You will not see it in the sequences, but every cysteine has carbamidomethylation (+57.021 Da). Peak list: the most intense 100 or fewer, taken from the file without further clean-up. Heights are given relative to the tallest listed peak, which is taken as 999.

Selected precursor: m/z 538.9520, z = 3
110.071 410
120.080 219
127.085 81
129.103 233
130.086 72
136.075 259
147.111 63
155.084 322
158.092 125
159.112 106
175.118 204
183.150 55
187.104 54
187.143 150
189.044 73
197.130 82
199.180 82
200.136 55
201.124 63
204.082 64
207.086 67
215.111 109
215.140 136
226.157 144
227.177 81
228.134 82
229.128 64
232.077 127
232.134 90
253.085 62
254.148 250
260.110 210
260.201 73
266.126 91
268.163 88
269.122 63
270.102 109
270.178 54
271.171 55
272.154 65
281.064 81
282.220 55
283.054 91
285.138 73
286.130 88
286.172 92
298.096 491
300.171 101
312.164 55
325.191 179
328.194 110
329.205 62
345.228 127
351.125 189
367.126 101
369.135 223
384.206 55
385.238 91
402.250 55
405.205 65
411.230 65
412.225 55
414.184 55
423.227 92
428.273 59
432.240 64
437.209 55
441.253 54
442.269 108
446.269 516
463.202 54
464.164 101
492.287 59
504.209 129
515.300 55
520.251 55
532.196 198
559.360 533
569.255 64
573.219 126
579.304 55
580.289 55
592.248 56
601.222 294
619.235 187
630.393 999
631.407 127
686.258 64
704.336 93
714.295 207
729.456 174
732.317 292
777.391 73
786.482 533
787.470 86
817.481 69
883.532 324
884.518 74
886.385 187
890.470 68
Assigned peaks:
  175.118 y1
  345.228 y3
  446.269 y4
  559.360 y5
  630.393 y6
  729.456 y7
  786.482 y8
  883.532 y9
  442.269 y9++
  298.096 b2
  369.135 b3
  532.196 b4
  619.235 b5
  732.317 b6
  886.385 b8
  158.092 y1-NH3
  215.111 y2-NH3
  328.194 y3-NH3
  271.171 y5-H2O++
  385.238 y8-NH3++
  351.125 b3-H2O
  601.222 b5-H2O
  714.295 b6-H2O
  270.102 a2
  187.143 internal LT-CO
  197.130 internal LT-H2O
  201.124 internal SL
  204.082 internal CA-CO
  215.140 internal LT
  228.134 internal GVA
  232.077 internal CA
  254.148 internal PGV
  268.163 internal LPG
  110.071 Imm-H
  136.075 Imm-Y
Peptide candidates:
1) HCAYSLPGVALTLGR: confident, 99%
Molecular formula: C71H115N21O20S
Calculated mass: 1613.8348 Da
Mass error: -0.4 ppm
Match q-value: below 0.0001
Protein: Serine/threonine-protein phosphatase 4 regulatory subunit 1 (PPP4R1, A0A5F9C7X3)
Taxon: Oryctolagus cuniculus

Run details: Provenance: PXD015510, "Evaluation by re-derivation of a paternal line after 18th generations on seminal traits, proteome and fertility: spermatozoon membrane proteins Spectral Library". The sample is from Oryctolagus cuniculus cuniculus. Sample details: strain: paternal line R; material: spermatozoa. Cleaved with trypsin. Acquisition was done on TripleTOF 5600.